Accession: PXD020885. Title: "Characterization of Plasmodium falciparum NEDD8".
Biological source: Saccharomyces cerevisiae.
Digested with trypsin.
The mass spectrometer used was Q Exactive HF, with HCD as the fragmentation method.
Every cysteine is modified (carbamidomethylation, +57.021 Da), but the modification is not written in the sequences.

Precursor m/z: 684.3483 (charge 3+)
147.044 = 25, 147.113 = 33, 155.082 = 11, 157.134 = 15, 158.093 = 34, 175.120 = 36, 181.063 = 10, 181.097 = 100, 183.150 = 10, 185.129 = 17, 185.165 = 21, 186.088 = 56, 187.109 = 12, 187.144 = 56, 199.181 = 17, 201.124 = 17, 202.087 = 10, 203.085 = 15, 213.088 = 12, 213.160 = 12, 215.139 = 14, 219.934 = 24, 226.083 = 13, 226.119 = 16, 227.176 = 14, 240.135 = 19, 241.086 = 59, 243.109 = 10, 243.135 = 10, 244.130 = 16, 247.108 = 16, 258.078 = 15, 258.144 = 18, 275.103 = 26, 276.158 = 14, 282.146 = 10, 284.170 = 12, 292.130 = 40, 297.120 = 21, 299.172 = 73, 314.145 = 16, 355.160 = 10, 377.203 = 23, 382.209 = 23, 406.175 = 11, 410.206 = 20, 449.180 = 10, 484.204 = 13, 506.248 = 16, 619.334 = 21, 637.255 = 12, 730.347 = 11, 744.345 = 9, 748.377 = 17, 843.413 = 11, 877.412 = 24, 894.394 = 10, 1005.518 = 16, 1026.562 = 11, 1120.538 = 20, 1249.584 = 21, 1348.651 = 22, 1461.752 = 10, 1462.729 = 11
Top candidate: YQNAIIVEDKEELETEK 99%
Elemental formula: C89H143N21O34; Precursor mass error: +6.1 ppm; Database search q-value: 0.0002; Species: Saccharomyces cerevisiae; Observed mass: 2050.023 Da
Annotated peaks: y1 (147.11); y2-H2O (258.14); b2-NH3 (275.10); y2 (276.16); b2 (292.13); internal-NAI (299.17); internal-QNA (314.15); y3 (377.20); b3 (406.18); y4 (506.25); y5 (619.33); y6 (748.38); y7 (877.41); y8 (1005.52); y9 (1120.54); y10 (1249.58); y11 (1348.65); y12 (1461.75)